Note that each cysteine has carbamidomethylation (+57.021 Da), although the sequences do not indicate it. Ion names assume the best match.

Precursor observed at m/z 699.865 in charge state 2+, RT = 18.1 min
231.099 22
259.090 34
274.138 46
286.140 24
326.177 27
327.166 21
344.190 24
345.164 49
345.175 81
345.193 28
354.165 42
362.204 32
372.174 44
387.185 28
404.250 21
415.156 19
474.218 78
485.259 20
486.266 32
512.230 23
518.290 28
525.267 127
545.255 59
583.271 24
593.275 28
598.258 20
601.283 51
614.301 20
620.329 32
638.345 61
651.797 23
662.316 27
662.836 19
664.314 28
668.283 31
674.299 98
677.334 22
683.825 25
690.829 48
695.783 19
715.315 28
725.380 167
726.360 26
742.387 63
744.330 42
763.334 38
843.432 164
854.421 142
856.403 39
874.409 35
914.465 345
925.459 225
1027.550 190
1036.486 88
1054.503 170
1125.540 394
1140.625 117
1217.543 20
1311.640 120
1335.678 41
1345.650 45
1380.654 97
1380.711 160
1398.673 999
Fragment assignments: 404.250 (y4), 518.290 (y5), 742.387 (y7), 843.432 (y8), 914.465 (y9), 1027.550 (y10), 1140.625 (y11), 259.090 (b2), 372.174 (b3), 485.259 (b4), 354.165 (b3-H2O), 726.360 (b7-H2O), 231.099 (a2)
Suggested sequence: EELIATSHNSAVK
Match probability: 99%
Mods: none
Calculated mass: 1397.7151 Da
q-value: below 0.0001
Neutral mass: 1397.715 Da

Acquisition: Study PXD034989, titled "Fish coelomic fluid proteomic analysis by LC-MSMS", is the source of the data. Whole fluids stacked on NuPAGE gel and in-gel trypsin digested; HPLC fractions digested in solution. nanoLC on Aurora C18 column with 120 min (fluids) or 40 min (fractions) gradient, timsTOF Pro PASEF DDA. Digest: trypsin. Instrument for these spectra: timsTOF Pro.